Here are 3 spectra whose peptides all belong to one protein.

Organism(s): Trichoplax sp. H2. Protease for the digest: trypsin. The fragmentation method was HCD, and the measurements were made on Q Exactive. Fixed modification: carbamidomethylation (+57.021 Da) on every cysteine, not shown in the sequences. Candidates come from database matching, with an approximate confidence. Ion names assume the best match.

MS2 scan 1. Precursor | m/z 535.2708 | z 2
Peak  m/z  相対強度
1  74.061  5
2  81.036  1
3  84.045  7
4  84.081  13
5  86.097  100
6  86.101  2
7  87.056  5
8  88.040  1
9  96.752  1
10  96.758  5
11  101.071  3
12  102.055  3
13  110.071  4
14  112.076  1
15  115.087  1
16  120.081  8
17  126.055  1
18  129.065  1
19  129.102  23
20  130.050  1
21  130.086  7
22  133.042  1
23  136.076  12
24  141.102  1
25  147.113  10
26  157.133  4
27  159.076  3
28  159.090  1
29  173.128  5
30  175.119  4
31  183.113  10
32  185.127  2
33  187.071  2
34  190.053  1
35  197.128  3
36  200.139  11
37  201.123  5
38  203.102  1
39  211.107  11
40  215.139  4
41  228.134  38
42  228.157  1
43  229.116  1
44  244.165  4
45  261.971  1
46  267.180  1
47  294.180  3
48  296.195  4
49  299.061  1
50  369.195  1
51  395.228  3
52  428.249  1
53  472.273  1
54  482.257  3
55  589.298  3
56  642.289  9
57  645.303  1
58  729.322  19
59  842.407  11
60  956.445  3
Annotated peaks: 147.113: y1 +K, 294.180: y2 +F, 395.228: y3 +T, 482.257: y4 +S, 642.289: y5 +C, 729.322: y6 +S, 842.407: y7 +I, 956.445: y8 +N, 228.134: b2 +LN, 428.249: b4 +IS, 129.102: y1-H2O, 130.086: y1-NH3, 211.107: b2-NH3, 200.139: a2, 173.128: int. IS-CO, 183.113: int. IS-H2O, 201.123: int. IS, 74.061: imm. T, 84.081: imm. K-NH3, 86.097: imm. L/I, 87.056: imm. N, 120.081: imm. F, 133.042: imm. C(cam)
Candidate sequences:
- LNISCSTFK, very strong

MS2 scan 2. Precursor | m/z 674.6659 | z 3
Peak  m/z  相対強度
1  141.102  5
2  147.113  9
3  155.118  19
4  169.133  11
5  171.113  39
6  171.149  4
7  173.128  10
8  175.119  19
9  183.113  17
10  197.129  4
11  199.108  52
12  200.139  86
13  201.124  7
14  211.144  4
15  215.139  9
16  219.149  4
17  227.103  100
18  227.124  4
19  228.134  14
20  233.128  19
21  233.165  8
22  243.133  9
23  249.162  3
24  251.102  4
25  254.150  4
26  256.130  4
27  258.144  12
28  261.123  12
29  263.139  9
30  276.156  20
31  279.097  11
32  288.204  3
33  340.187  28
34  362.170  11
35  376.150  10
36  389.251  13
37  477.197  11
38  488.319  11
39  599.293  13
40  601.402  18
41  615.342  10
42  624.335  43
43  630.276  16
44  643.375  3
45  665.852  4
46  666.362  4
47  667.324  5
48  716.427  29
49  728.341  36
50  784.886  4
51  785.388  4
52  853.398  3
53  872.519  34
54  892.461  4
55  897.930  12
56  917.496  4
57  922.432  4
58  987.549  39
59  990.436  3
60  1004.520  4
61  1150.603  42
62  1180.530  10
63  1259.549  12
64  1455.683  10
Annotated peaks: 147.113: y1 +K, 276.156: y2 +E, 667.324: y5 +YLD, 853.398: y7 +AD, 990.436: y8 +H, 1259.549: y11 +GPD, 630.276: y11 2+, 1455.683: y13 +PV, 728.341: y13 2+, 784.886: y14 2+ +I, 897.930: y16 2+ +PE, 228.134: b2 +NL, 917.496: b9, 258.144: y2-H2O, 200.139: a2, 254.150: int. PVG, 340.187: int. LPE, 785.388: y14 2+ iso1
Candidate sequences:
- NLPEIPVGPDHADYLDEK, very strong
Likely interfering peptide: TPYDGVDLVTIR, charge 2, m/z 674.86; its peaks: 175.119: y1, 199.108: b2, 288.204: y2, 362.170: b3, 389.251: y3, 477.197: b4, 488.319: y4, 601.402: y5, 716.427: y6, 872.519: y8, 987.549: y9, 1150.603: y10

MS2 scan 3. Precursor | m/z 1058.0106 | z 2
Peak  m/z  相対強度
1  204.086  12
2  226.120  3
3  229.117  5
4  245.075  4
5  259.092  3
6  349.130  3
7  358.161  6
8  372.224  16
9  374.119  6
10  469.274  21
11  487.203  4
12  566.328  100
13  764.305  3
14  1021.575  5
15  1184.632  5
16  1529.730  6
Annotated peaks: 372.224: y3 +PQK, 469.274: y4 +P, 566.328: y5 +P, 1021.575: y9, 1184.632: y10 +Y, 1529.730: y13 +SEE, 229.117: b2 +ID, 358.161: b3 +E, 487.203: b4 +E, 226.120: int. PQ, 245.075: int. DE, 259.092: int. EE, 374.119: int. DEE
Candidate sequences:
- IDEEVSEEYLNEVPPPQK, very strong

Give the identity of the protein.
Choline/carnitine acyltransferase domain-containing protein (TRIADDRAFT_31807, B3S9R5, Trichoplax adhaerens).

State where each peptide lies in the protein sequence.
NLPEIPVGPDHADYLDEK (268-285), IDEEVSEEYLNEVPPPQK (352-369), LNISCSTFK (574-582).

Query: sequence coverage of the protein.
7%, that is 45 of 615 residues.